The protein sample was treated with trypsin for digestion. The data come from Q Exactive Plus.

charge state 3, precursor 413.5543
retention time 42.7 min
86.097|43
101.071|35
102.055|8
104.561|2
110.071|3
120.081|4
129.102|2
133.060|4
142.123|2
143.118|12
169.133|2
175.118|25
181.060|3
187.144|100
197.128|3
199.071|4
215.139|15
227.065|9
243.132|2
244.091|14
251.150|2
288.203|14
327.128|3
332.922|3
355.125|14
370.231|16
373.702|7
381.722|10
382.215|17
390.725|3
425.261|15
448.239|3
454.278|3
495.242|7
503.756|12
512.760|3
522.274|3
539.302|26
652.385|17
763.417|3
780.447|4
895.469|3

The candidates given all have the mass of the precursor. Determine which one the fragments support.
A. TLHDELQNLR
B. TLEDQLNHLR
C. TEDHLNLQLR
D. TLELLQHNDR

The answer is B, TLEDQLNHLR.

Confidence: secure, 99%
Assignments:
y1: 175.118
y2: 288.203
y3: 425.261
y4: 539.302
y5: 652.385
y6: 780.447
y6^2: 390.725
y7: 895.469
y7^2: 448.239
y8^2: 512.760
b2: 215.139
y4-NH3: 522.274
y6-NH3: 763.417
y6-NH3^2: 382.215
y8-H2O^2: 503.756
b2-H2O: 197.128
a2: 187.144
int(LE): 243.132
int(DQ): 244.091
int(HL): 251.150
immonium L/I: 86.097
immonium Q: 101.071
immonium E: 102.055
immonium H: 110.071